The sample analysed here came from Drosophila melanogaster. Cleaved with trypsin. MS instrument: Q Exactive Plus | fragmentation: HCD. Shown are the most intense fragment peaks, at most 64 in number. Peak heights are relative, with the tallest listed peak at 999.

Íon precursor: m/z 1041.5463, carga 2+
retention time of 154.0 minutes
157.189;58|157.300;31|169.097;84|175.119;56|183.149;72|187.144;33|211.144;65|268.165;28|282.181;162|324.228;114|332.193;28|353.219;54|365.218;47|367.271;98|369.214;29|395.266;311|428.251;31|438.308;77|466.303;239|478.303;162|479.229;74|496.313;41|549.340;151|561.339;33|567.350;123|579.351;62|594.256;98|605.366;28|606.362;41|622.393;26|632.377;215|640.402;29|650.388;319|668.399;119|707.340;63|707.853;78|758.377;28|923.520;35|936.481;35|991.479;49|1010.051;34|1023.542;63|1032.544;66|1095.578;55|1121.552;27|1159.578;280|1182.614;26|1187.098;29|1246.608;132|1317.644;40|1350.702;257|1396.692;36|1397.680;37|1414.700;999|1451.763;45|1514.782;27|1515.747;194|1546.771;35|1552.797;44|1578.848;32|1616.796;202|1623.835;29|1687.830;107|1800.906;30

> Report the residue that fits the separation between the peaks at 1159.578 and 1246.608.
A gap of 87.030 fits serine (S), residue mass 87.032.

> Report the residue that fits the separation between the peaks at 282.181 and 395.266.
Observed 113.085, residue mass 113.084, matched to leucine or isoleucine (L/I).

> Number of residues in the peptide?
21 residues.

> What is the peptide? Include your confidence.
APILATTPASPAGNILDM[Oxidation]QGK (confident, 99%)

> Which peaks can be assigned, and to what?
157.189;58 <?>|157.300;31 <?>|169.097;84 <b(2)>|175.119;56 <?>|183.149;72 <internal PI-CO>|187.144;33 <?>|211.144;65 <internal PI>|268.165;28 <?>|282.181;162 <b(3)>|324.228;114 <internal PIL>|332.193;28 <y(3)>|353.219;54 <?>|365.218;47 <?>|367.271;98 <a(4)>|369.214;29 <?>|395.266;311 <b(4)>|428.251;31 <?>|438.308;77 <a(5)>|466.303;239 <b(5)>|478.303;162 <?>|479.229;74 <y(4)>|496.313;41 <internal PILAT>|549.340;151 <b(6)-H2O>|561.339;33 <?>|567.350;123 <b(6)>|579.351;62 <?>|594.256;98 <y(5)>|605.366;28 <?>|606.362;41 <?>|622.393;26 <?>|632.377;215 <?>|640.402;29 <a(7)>|650.388;319 <b(7)-H2O>|668.399;119 <b(7)>|707.340;63 <y(6)>|707.853;78 <y(14)^2>|758.377;28 <y(15)^2>|923.520;35 <b(10)>|936.481;35 <?>|991.479;49 <y(9)>|1010.051;34 <?>|1023.542;63 <?>|1032.544;66 <parent-H2O^2>|1095.578;55 <y(11)-CH4SO>|1121.552;27 <?>|1159.578;280 <y(11)>|1182.614;26 <y(12)-CH4SO>|1187.098;29 <?>|1246.608;132 <y(12)>|1317.644;40 <y(13)>|1350.702;257 <y(14)-CH4SO>|1396.692;36 <y(14)-H2O>|1397.680;37 <y(14)-NH3>|1414.700;999 <y(14)>|1451.763;45 <?>|1514.782;27 <?>|1515.747;194 <y(15)>|1546.771;35 <?>|1552.797;44 <y(16)-CH4SO>|1578.848;32 <?>|1616.796;202 <y(16)>|1623.835;29 <y(17)-CH4SO>|1687.830;107 <y(17)>|1800.906;30 <y(18)>

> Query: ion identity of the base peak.
What appears at m/z 1414.700 is y(14), namely the last 14 residues (PASPAGNILDMQGK), charge 1+.

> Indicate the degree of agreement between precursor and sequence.
Theoretical m/z = 1041.5486, thus error = -2.2 ppm.

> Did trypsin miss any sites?
No missed sites.